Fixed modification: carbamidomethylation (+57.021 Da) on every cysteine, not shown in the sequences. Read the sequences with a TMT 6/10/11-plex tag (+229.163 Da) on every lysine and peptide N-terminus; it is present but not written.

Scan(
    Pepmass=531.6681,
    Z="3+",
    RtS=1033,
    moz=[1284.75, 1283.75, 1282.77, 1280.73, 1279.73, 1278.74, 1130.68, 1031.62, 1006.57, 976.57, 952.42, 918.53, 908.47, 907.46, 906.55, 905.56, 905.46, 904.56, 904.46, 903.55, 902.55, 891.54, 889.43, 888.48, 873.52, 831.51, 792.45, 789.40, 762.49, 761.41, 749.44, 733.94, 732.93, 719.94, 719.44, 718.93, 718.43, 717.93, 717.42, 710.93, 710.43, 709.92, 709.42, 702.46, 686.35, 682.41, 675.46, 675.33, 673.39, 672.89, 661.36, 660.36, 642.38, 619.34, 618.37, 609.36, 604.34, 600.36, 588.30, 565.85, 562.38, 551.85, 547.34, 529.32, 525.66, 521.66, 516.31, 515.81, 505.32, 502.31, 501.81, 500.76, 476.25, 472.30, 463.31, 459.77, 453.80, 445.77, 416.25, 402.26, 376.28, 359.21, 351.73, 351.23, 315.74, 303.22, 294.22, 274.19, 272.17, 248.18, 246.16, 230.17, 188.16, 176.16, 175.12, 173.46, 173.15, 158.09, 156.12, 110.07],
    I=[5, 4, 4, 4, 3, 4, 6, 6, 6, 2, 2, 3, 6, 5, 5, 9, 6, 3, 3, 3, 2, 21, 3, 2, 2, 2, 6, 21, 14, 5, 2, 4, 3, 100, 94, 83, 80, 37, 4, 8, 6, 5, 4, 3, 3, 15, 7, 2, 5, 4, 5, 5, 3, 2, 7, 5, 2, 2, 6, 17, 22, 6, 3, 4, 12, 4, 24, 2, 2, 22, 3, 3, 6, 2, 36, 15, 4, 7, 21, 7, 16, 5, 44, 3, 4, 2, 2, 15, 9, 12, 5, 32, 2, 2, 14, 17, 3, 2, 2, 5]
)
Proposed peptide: KDESLVSK
Posterior probability: 0.99
Modified residues: only the fixed ones
Calculated monoisotopic mass: 1591.9754 Da
Cleavages seen: 7 of 7
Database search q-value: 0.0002
Protein: Nucleoporin NUP35 (NUP35, Q8NFH5)
Protein positions: 311-318
Species: Homo sapiens
Observed mass: 1591.982 Da
Residues the ladder does not order: none
Fragment matches: intact tag = 230.17, b1++ = 294.22, b2++ = 351.73, y1 = 376.28, b3++ = 416.25, b4++ = 459.77, y2 = 463.31, b5++ = 516.31, precursor-H2O+++ = 525.66, y3 = 562.38, b6++ = 565.85, b7-H2O++ = 600.36, b7++ = 609.36, y4 = 675.46, b2 = 702.46, y5 = 762.49, y6-H2O = 873.52, y6 = 891.54, b4 = 918.53, y7 = 1006.57, b5 = 1031.62, b6 = 1130.68

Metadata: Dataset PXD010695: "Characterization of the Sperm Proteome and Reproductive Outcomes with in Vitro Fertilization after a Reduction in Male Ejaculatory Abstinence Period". Sample species: Homo sapiens. Sample conditions: material: sperm from semen; clinical group: normal. Proteolysis: trypsin. Acquisition: HCD on Orbitrap Fusion.